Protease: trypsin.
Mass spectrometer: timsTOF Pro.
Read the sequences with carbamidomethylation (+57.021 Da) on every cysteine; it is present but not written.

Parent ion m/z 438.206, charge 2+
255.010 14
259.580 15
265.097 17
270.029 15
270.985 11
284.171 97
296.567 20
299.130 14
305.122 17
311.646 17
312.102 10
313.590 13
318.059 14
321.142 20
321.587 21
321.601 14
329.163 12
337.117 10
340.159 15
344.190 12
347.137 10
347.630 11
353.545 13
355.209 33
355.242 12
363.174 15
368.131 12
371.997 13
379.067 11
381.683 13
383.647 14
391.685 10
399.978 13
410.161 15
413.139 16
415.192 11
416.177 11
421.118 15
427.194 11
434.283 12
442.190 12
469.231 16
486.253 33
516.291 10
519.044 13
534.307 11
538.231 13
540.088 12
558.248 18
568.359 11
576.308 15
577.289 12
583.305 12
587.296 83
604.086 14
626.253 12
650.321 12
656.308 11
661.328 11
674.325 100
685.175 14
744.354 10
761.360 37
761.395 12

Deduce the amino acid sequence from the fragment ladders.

Neutral precursor mass: 874.397 Da, from m/z 438.206 at charge 2+.

y-ion series, C-terminus onward, starting at 19.018 (water plus a proton):
y2 284.171: +265.153 = maybe H + K; order not shown
y3 355.209: +71.038 = A
y4 486.253: +131.044 = M
y5 587.296: +101.043 = T
y6 674.325: +87.029 = S
y7 761.360: +87.035 = S
The whole peptide (MH+) lies 114.04 above the last y ion, matching a mass that would fit N, or G + G

These singly charged ions give only part of the sequence: {114.04}SSTMA{265.153}.

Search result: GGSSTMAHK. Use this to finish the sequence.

114.04 Da is GG, whose residues add up to 114.043.
265.153 Da is HK, whose residues add up to 265.154.
Total: 874.397 Da calculated, 874.397 Da from the precursor.

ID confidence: 99%
What each peak is: 284.171 y2; 355.209 y3; 486.253 y4; 587.296 y5; 656.308 y6-H2O; 674.325 y6; 761.360 y7